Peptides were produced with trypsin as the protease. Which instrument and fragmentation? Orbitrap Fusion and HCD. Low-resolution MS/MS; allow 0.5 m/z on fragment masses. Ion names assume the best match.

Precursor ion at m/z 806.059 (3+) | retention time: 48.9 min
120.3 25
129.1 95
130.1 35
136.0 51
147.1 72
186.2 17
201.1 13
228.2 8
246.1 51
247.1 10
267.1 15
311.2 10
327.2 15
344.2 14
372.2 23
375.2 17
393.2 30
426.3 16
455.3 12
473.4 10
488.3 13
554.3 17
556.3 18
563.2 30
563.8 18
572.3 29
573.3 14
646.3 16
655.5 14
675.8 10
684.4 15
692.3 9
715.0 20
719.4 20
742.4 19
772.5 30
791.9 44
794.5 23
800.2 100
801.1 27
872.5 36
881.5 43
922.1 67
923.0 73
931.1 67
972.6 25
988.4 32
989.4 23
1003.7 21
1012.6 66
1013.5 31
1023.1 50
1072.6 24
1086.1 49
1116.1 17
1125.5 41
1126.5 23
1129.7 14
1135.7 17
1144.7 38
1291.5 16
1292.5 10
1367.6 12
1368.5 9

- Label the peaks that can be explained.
  147.1 [y1+] | 246.1 [y2+] | 393.2 [y3+] | 556.3 [y4+] | 655.5 [y5+] | 742.4 [y6+] | 988.4 [y8+] | 1125.5 [y9+] | 563.2 [y9++] | 1367.6 [y12+] | 684.4 [y12++] | 791.9 [y14++] | 923.0 [y16++] | 972.6 [y17++] | 1023.1 [y18++] | 1072.6 [y19++] | 1116.1 [y20++] | 1144.7 [y21++] | 186.2 [b2+] | 372.2 [b4+] | 473.4 [b5+] | 572.3 [b6+] | 719.4 [b7+] | 1291.5 [b13+] | 646.3 [b13++] | 715.0 [b14++] | 772.5 [b15++] | 881.5 [b17++] | 931.1 [b18++] | 1012.6 [b19++] | 1086.1 [b20++] | 129.1 [y1-H2O+] | 375.2 [y3-H2O+] | 455.3 [b5-H2O+] | 872.5 [b17-H2O++] | 344.2 [a4+] | 228.2 [y2-H2O+ or b5-H2O++] | 1135.7 [b21++ or y21-H2O++] | 800.2 [parent-H2O+++] | 136.0 [imm(Y)] | 573.3 [b6+ M+1] | 989.4 [y8+ M+1] | 1126.5 [y9+ M+1] | 1292.5 [b13+ M+1] | 1368.5 [y12+ M+1]

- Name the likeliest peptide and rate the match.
  KGSVTVFDSQGNAHDMSVYFVK
Confidence: 99%

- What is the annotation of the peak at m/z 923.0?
  That's y16++ at m/z 923.0, in other words the last 16 residues (FDSQGNAHDMSVYFVK), charge 2+.

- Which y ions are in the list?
  y1, y2, y3, y4, y5, y6, y8, y9, y12, y14, y16, y17, y18, y19, y20 and y21.

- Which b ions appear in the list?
  b2, b4, b5, b6, b7, b13, b14, b15, b17, b18, b19 and b20.